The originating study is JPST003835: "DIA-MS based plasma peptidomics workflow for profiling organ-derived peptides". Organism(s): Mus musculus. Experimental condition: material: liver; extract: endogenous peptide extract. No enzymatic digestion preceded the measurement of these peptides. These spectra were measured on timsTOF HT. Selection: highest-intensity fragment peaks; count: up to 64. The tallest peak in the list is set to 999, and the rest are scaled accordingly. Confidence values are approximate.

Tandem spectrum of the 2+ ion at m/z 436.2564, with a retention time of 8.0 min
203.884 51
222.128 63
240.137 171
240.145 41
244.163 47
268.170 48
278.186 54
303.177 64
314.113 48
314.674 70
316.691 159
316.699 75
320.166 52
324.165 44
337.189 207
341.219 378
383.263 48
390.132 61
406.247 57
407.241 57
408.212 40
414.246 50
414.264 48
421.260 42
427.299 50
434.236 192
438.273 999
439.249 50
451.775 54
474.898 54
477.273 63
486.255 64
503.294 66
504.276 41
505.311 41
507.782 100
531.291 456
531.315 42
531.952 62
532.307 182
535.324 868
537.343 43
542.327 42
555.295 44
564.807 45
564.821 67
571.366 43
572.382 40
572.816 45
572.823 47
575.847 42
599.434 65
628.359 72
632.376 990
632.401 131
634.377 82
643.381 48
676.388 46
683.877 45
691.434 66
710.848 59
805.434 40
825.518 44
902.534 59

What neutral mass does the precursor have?
870.498 Da, i.e. (m/z − 1.00728) × 2.

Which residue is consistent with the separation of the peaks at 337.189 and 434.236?
Observed difference: 97.047. Matching residue: proline (P). Residue mass: 97.053.

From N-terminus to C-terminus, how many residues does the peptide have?
It has 8 residues.

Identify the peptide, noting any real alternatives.
[Gln->pyro-Glu]-QKPPPPPK (0.99)

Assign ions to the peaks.
y2 (244.163); y3 (341.219); y4 (438.273); y5 (535.324); y5^2 (268.170); y6 (632.376); y6^2 (316.691); b2 (240.137); b3 (337.189); b4 (434.236); b5 (531.291); b6^2 (314.674); b2-H2O (222.128); b3-NH3 (320.166); a4 (406.247); a5 (503.294)

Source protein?
ATP-dependent clpX-like chaperone, mitochondrial (Clpx, Q9JHS4), residues 164 to 171.